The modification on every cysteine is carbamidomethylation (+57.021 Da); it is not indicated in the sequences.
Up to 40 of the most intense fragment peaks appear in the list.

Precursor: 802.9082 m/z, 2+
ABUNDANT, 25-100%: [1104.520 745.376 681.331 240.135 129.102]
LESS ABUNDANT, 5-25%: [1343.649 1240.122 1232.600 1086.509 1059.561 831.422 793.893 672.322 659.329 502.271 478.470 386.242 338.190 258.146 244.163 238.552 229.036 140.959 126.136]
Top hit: KDSSQLGTDATKEKP - 0.90
Modifications: none; Formula: C66H113N19O27; Monoisotopic mass: 1603.8053 Da; Precursor mass error: -2.2 ppm; Matched intensity: 54%; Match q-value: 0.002; Taxon: Homo sapiens; Neutral mass: 1603.802 Da; Order not shown by the fragments: K1-Q5, G7-T11
Annotated peaks: y2 244.163, b6 659.329, b13-H2O²⁺ 672.322, b13²⁺ 681.331, b14²⁺ 745.376, prec-H2O²⁺ 793.893, y10 1059.561, b11-H2O 1086.509, b11 1104.520, b12 1232.600, b13-H2O 1343.649

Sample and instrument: Sample source (organism): Homo sapiens. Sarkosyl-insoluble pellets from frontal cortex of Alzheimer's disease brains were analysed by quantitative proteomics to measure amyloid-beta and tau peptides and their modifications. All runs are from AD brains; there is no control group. The digesting enzyme was Lys-N. Recorded with HCD fragmentation (instrument: Orbitrap Eclipse).